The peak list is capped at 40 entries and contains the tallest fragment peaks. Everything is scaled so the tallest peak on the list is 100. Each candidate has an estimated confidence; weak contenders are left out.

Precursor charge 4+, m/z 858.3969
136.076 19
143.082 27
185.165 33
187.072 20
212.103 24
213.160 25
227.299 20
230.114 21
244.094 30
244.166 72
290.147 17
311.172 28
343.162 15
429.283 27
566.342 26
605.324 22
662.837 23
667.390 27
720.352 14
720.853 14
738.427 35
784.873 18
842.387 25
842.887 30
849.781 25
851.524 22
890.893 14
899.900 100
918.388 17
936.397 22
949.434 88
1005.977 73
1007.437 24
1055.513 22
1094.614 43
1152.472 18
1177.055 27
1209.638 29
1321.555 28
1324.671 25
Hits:
- AASVAEDYEAAGGEVLVDDEDN[+0.9840]DGWLATHGKPK - near certain, 99%
Monoisotopic mass: 3429.5485 Da
Precursor mass error: +2.9 ppm
Backbone bonds with an ion: 20 of 32
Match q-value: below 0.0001
Measured neutral mass: 3429.558 Da
Residues whose order the peaks leave open: V4-E9, G12-E14, G24-L26, G30-K31, P32-K33
Fragment matches: {"y2 +PK": 244.166, "y4 +GK": 429.283, "y5 +H": 566.342, "y6 +T": 667.390, "y7 +A": 738.427, "y10 +GWL": 1094.614, "y11 +D": 1209.638, "y11^2": 605.324, "y12 +N[+0.9840]": 1324.671, "y12^2": 662.837, "y13^2 +D": 720.352, "y14^2 +E": 784.873, "y15^2 +D": 842.387, "y16^2 +D": 899.900, "y17^2 +V": 949.434, "y18^2 +L": 1005.977, "y19^2 +V": 1055.513, "y22^2 +GGE": 1177.055, "b2 +AA": 143.082, "b3 +S": 230.114, "b9": 936.397, "b10 +A": 1007.437, "b14": 1321.555, "y16-H2O^2": 890.893, "b3-H2O": 212.103, "b4-H2O": 311.172, "b9-H2O": 918.388, "internal-VL-CO": 185.165, "internal-GE": 187.072, "internal-VL": 213.160, "internal-GGE": 244.094, "internal-GGEV": 343.162, "immonium Y": 136.076, "y13^2 13C": 720.853, "y15^2 13C": 842.887}

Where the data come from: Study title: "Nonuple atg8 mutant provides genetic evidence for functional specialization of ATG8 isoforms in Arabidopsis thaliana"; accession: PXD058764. Sample species: Arabidopsis thaliana. Seedlings in ½ MS or nitrogen-free ½ MS overnight, 50 µM biotin 1 h; streptavidin pull-down, on-bead trypsin digestion; nanoLC C18 120 min gradient, Orbitrap Exploris 480 DDA with FAIMS (CV −45/−60/−75 V). Sample details: strain: Col-0; material: seedlings, 7-day-old; extract: streptavidin pull-down of biotinylated proteins, on-bead trypsin digest. Proteolysis was carried out with trypsin. Instrument: Orbitrap Exploris 480 (fragmentation by HCD).